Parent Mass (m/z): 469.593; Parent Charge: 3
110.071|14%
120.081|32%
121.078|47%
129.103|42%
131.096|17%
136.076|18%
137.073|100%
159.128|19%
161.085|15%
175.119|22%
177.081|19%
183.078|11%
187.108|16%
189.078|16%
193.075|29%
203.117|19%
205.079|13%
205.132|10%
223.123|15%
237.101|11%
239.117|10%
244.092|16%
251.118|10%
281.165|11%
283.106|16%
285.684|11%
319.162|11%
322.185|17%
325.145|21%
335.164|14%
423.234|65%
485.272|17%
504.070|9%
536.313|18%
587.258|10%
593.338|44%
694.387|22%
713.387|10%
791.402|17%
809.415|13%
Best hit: IKNEIDTGLTFR
P(correct): 0.99
Modified residues: none
Molecular formula: C62H103N17O20
Monoisotopic mass: 1405.7565 Da
Explained intensity: 35%
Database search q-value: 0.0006
From protein: Succinate dehydrogenase [ubiquinone] iron-sulfur subunit, mitochondrial (LOC112289680, A0A2K1JQD8)
Position in protein: 96-107
Species: Physcomitrium patens
Measured neutral mass: 1405.757 Da
Order not shown by the fragments: I1-E4
Fragment assignments: y3 at 423.23, y5 at 593.34, imm. F at 120.08, y6 at 694.39, y1 at 175.12, y3-H2O²⁺ at 203.12, y4 at 536.31, b4 at 485.27, y2 at 322.19, y7-H2O at 791.40, y7 at 809.42, b6 at 713.39

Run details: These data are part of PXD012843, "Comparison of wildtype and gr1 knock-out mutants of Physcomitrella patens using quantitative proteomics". Taxonomy: Physcomitrium patens. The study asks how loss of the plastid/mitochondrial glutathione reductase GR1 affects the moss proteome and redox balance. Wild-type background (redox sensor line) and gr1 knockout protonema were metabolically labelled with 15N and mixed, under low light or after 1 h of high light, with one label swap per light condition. Recorded for this sample: material: protonema; treatment: low light; mixed genotypes: wild type background (plastid roGFP2 sensor line) and gr1 knockout. Protease used: trypsin. Instrument: Q Exactive (fragmentation by HCD).